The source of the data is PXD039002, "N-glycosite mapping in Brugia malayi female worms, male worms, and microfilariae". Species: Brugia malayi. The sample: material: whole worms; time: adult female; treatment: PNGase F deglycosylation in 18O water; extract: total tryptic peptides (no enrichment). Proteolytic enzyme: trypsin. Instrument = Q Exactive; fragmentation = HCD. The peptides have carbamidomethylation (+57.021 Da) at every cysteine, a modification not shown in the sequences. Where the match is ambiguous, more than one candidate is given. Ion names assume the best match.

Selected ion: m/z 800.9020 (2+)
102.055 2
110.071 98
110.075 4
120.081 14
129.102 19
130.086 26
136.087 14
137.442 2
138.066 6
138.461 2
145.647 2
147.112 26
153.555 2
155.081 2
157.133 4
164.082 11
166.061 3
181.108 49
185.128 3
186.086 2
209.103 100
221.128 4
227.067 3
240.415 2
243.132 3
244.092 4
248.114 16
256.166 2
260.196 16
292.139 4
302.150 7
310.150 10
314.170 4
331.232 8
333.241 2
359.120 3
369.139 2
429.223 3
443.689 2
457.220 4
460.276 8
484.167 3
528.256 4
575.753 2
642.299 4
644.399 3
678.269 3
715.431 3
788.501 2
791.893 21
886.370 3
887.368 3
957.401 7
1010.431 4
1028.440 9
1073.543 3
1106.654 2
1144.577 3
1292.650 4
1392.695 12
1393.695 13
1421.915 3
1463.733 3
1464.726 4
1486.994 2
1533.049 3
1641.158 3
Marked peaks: 147.112 y1 +K, 260.196 y2 +L, 331.232 y3 +A, 460.276 y4 +E, 644.399 y6 +AL, 715.431 y7 +A, 1073.543 y10 +NED, 1144.577 y11 +A, 1392.695 y13 +TF, 1463.733 y14 +A, 209.103 b2 +HA, 310.150 b3 +T, 457.220 b4 +F, 528.256 b5 +A, 642.299 b6 +N, 886.370 b8 +ED, 443.689 b8^2, 957.401 b9 +A, 1028.440 b10 +A, 129.102 y1-H2O, 130.086 y1-NH3, 292.139 b3-H2O, 1010.431 b10-H2O, 181.108 a2, 429.223 a4, 791.893 prec-H2O^2, 157.133 internal AL-CO, 185.128 internal AL, 186.086 internal AN, 243.132 internal LE, 244.092 internal NE, 256.166 internal AAL, 314.170 internal ALE, 359.120 internal NED, 102.055 E immonium, 110.071 H immonium, 120.081 F immonium, 1393.695 y13 13C, 1464.726 y14 13C
Assignment: HATFANEDAALEALK - very high, 99%
Mods: none; Chemical formula: C70H109N19O24; Theoretical neutral mass: 1599.7893 Da; Precursor error: +0.1 ppm; Measured neutral mass: 1599.789 Da; Residues the ladder does not order: E7-D8